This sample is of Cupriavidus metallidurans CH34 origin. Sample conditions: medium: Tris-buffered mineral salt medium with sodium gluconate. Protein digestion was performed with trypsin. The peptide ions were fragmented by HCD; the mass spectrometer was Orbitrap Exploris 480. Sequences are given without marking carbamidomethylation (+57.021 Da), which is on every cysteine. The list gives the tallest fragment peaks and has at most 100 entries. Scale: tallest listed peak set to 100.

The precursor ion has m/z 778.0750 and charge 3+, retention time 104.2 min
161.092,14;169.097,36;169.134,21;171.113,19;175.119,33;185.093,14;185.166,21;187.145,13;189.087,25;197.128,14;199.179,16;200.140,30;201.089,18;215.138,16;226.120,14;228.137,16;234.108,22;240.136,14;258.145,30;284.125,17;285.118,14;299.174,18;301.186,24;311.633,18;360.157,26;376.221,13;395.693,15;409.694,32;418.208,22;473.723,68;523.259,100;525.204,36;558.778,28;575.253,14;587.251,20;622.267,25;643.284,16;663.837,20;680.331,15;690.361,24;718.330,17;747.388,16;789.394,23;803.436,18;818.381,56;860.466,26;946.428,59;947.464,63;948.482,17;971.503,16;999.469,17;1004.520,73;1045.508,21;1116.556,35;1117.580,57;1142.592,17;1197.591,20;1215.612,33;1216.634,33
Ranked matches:
1. HSGNEPPVQVAVIGSGGAAMAAALK (90%)
Modified residues: none | Formula: C100H166N30O32S | Calculated monoisotopic mass: 2331.2005 Da | Precursor mass error: +1.1 ppm | Protein match: Mercuric reductase (merA, A0AAI8V071) | Position in protein: 92-116
Peak identities: {"169.134": "internal-PV-CO", "171.113": "internal-VA", "197.128": "internal-PV", "200.140": "internal-VQ-CO", "228.137": "internal-VQ", "240.136": "internal-IGS-H2O", "258.145": "internal-IGS", "299.174": "internal-QVA", "311.633": "b6++", "360.157": "b7++", "409.694": "b8++", "473.723": "b9++", "523.259": "b10++", "525.204": "b5", "558.778": "b11++", "803.436": "y9", "818.381": "b8", "860.466": "y10", "1004.520": "y12", "1045.508": "b10", "1116.556": "b11", "1197.591": "b12-H2O", "1215.612": "b12"}